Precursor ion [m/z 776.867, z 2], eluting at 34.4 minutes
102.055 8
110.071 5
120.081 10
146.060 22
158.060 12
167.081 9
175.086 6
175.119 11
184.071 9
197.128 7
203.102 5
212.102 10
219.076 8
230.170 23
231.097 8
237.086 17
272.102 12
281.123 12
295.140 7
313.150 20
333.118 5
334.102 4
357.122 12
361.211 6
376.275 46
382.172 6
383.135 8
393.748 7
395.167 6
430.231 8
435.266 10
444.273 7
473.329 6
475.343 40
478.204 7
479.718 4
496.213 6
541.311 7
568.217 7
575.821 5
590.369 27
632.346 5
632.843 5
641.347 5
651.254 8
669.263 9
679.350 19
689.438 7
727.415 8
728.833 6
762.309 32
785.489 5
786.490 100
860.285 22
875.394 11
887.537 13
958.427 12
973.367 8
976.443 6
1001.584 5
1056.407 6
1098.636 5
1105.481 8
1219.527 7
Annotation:
m/z 376.275: y1
m/z 475.343: y2
m/z 590.369: y3
m/z 689.438: y4
m/z 786.490: y5
m/z 393.748: y5^2
m/z 887.537: y6
m/z 444.273: y6^2
m/z 1001.584: y7
m/z 1098.636: y8
m/z 435.266: y6-H2O^2
m/z 541.311: y8-NH3^2
m/z 641.347: y10-H3PO4^2
m/z 357.122: b3-H3PO4
m/z 568.217: b5-H3PO4
m/z 669.263: b6-H3PO4
m/z 197.128: int. PV
m/z 212.102: int. PN
m/z 295.140: int. PNT-H2O
m/z 313.150: int. PNT
m/z 230.170: cleaved tag
Sequence: [+42.0106]-MNS[+79.9663]PNTPVDVK[+229.1629] (almost certain, 99%)
Modified residues: acetylation on the N-terminus, phosphorylation on S3 and a TMT 6/10/11-plex tag on K11; Formula: C60[13C]4H107N15[15N]O24PS; Intensity explained: 49%; Backbone bonds with an ion: 8 of 10; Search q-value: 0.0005; Source protein: Histone deacetylase (hdac5, A0A8M3AQU0); Location: 1-11; Neutral mass: 1551.719 Da

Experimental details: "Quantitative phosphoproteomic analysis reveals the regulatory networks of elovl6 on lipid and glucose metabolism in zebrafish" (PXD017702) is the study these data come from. The sample comes from Danio rerio. Liver lysis in 8 M urea, trypsin digestion, TMT labelling and pooling, high-pH reverse-phase fractionation into 6 fractions, IMAC phosphopeptide enrichment; nanoLC (EASY-nLC 1000) Q Exactive Plus DDA, HCD. Enzyme: trypsin. Instrument: Q Exactive Plus, HCD.